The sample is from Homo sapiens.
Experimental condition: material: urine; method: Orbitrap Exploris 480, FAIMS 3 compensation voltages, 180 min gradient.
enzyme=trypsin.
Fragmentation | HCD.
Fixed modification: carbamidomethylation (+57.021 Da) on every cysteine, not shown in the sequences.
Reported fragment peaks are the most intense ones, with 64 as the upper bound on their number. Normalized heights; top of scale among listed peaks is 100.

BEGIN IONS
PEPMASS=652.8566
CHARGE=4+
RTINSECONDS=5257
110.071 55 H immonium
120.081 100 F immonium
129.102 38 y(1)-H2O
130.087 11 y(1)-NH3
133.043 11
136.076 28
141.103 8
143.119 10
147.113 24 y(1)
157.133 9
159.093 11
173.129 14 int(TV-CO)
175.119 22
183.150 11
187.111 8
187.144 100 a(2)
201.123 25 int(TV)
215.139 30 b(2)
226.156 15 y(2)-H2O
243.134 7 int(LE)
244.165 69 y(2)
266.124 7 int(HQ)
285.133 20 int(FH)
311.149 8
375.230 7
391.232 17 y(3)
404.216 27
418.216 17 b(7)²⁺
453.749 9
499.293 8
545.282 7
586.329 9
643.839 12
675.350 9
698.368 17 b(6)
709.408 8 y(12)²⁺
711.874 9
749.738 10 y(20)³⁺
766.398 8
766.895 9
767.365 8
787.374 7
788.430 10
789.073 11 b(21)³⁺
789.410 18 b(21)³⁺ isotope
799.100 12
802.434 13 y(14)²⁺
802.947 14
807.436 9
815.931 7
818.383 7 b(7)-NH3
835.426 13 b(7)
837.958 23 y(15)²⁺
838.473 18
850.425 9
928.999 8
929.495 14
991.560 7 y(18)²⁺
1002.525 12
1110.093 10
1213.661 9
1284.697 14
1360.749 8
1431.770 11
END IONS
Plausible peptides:
#1 TLFHQAHVAGETVARPLFLEFPK: 99%
PTMs: none; Monoisotopic mass: 2607.3962 Da; Mass error: +0.4 ppm; Bond coverage: 11 of 22; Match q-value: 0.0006; From protein: Lysosomal alpha-glucosidase (GAA, P10253); Location: 711-733; Protein's organism: Homo sapiens; Order not fixed by the main ion series: T1-L2, H4-Q5, G10-E11, T12-E20